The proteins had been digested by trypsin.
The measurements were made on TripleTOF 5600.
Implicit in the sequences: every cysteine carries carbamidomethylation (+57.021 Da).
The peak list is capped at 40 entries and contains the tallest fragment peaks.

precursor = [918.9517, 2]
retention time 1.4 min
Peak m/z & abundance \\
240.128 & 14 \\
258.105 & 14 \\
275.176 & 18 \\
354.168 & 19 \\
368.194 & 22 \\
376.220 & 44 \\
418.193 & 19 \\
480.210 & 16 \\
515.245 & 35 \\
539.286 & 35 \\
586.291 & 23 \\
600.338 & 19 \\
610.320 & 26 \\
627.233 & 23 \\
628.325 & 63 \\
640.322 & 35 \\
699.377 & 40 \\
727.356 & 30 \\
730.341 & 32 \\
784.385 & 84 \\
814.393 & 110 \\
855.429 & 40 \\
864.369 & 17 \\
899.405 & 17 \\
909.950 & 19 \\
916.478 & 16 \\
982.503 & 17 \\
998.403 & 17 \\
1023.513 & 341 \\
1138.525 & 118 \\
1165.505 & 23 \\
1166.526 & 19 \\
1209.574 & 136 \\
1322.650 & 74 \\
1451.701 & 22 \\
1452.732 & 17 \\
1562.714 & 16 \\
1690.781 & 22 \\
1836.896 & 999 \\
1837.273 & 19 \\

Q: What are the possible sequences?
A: {"LGSQELADPAAGSTYTQK": "99%"}

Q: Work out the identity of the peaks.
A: prec+ = 1836.896, y10+ = 1023.513, y12+ = 1209.574, y11+ = 1138.525, b8+ = 814.393, y7+ = 784.385, y13+ = 1322.650, b6+ = 628.325, y3+ = 376.220, y8+ = 855.429, b7+ = 699.377, y4+ = 539.286, y5+ = 640.322, b5+ = 515.245, y6+ = 727.356, b6-H2O+ = 610.320, b4-H2O+ = 368.194, y14+ = 1451.701, b17+ = 1690.781, prec-H2O++ = 909.950, a6+ = 600.338, y2+ = 275.176, b10+ = 982.503, b16+ = 1562.714

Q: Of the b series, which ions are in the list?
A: b5, b6, b7, b8, b10, b16 and b17.

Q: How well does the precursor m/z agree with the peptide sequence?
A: Taking 918.9523 as the calculated m/z, the error equals -0.7 ppm.